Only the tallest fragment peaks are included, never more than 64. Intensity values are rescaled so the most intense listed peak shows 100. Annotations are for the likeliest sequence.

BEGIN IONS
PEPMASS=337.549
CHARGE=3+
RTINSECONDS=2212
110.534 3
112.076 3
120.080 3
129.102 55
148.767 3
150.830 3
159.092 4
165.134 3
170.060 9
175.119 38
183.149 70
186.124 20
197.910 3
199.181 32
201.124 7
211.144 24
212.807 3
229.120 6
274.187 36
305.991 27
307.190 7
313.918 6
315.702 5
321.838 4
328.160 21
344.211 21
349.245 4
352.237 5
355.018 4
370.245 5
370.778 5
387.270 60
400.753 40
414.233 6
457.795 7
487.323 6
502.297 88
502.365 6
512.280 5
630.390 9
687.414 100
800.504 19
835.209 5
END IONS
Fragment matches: 175.119: y1 +R | 274.187: y2 +V | 387.270: y3 +L | 502.297: y4 +D | 630.390: y5 +K | 315.702: y5(2+) | 687.414: y6 +G | 344.211: y6(2+) | 800.504: y7 +L | 400.753: y7(2+) | 211.144: b2 +PL | 370.245: y3-17 | 307.190: y5-17(2+) | 183.149: a2 | 186.124: internal GK | 201.124: internal DL-28 | 229.120: internal DL | 414.233: internal LGKD
Candidate sequences:
* PLLGKDLVR, probability 0.99
Monoisotopic mass: 1009.6284 Da; From protein: Large ribosomal subunit protein bL21m (MRPL21, Q7Z2W9); Protein positions: 147-155; Organism: Homo sapiens; Observed mass: 1009.625 Da; Order not fixed by the main ion series: P1-L2

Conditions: Biological source: Homo sapiens. For digestion, trypsin was used. Spectra were acquired by HCD fragmentation.